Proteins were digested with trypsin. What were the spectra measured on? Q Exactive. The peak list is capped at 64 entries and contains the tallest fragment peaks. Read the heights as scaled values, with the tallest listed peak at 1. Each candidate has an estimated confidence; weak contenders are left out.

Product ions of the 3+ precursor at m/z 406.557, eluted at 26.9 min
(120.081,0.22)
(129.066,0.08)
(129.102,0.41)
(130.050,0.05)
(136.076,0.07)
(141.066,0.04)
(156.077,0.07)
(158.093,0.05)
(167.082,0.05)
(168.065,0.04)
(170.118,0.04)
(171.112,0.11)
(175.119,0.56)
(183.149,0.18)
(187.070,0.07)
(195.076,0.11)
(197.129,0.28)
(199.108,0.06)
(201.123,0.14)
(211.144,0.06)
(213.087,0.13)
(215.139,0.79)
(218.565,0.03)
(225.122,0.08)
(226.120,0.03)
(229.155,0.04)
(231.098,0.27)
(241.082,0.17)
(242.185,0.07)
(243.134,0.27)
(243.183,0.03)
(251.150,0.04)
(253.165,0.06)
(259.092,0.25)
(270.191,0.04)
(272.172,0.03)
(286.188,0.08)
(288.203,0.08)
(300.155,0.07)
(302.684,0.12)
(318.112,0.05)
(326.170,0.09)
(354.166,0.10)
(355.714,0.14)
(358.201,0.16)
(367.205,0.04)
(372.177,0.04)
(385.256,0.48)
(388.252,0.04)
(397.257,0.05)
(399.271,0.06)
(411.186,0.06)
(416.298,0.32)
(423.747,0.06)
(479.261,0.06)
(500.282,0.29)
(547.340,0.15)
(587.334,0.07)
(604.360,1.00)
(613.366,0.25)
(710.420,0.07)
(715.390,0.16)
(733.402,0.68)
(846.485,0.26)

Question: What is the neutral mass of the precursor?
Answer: 1216.649 Da, obtained as 3 × (m/z − 1.00728).

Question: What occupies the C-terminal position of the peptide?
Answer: It is arginine (R).

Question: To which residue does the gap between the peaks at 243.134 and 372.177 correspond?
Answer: The gap amounts to 129.043; the matching residue is glutamate (E) at residue mass 129.043.

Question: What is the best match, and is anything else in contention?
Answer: IEELEGMLKR, 99%

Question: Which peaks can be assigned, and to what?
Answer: 175.119 = y1 +R, 416.298 = y3 +LK, 547.340 = y4 +M, 604.360 = y5 +G, 302.684 = y5²⁺, 733.402 = y6 +E, 367.205 = y6²⁺, 846.485 = y7 +L, 423.747 = y7²⁺, 243.134 = b2 +IE, 372.177 = b3 +E, 158.093 = y1-NH3, 286.188 = y2-NH3, 399.271 = y3-NH3, 587.334 = y5-NH3, 715.390 = y6-H2O, 358.201 = y6-H2O²⁺, 479.261 = y8-H2O²⁺, 225.122 = b2-H2O, 354.166 = b3-H2O, 215.139 = a2, 187.070 = internal-EG, 231.098 = internal-EE-CO, 241.082 = internal-EE-H2O, 242.185 = internal-LK, 259.092 = internal-EE, 300.155 = internal-LEG, 318.112 = internal-EGM

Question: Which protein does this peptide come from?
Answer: Glucosidase 2 subunit beta (AA0117_g9900, A0A4Q4N5L6, Alternaria alternata), residues 271 to 280; it is shared, with other genes numbering 1.

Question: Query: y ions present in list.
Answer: y1, y3, y4, y5, y6 and y7.